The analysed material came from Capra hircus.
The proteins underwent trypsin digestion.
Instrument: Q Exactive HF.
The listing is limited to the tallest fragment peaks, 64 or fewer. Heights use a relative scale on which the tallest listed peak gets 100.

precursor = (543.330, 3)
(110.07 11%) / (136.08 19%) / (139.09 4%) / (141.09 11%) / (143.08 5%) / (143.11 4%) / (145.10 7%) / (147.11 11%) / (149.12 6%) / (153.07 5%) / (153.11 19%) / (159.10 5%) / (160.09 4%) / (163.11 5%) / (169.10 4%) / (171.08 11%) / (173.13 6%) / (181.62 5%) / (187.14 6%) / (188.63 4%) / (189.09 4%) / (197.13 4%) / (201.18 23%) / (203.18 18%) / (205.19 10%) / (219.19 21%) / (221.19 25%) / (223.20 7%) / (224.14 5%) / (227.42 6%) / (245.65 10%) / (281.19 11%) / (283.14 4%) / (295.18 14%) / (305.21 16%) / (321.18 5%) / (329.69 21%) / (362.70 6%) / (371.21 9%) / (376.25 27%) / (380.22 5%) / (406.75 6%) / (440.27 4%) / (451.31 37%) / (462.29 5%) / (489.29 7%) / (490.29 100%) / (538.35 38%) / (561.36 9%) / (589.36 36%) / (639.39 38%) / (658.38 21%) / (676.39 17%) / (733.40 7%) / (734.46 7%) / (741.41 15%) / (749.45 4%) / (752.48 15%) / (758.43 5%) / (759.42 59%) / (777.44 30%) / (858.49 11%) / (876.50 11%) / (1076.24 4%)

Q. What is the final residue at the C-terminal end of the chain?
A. Lysine (K).

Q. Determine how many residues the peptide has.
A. 10 residues.

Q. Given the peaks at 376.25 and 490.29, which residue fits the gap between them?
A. Peak-to-peak difference 114.04; matches asparagine (N), residue mass 114.04.

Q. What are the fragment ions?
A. 451.31 -> y1 +K[+304.2054], 538.35 -> y2 +S, 639.39 -> y3 +T, 752.48 -> y4 +L, 376.25 -> b1 +[+304.2054]-A, 490.29 -> b2 +N, 589.36 -> b3 +V, 676.39 -> b4 +S, 777.44 -> b5 +T, 876.50 -> b6 +V, 658.38 -> b4-H2O, 759.42 -> b5-H2O, 858.49 -> b6-H2O, 462.29 -> a2, 561.36 -> a3, 171.08 -> ST-H2O internal, 189.09 -> ST internal, 305.21 -> whole tag

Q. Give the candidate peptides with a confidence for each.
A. [+304.2054]-ANVSTVLTSK[+304.2054] (firm, 99%)

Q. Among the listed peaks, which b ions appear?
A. b1, b2, b3, b4, b5 and b6.

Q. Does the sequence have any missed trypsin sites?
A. Zero missed sites.

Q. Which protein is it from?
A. Hemoglobin subunit alpha-1 (HBA1, P0CH25), residues 131 to 140 (not unique: other genes encoding it, 6).

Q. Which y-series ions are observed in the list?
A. y1, y2, y3 and y4.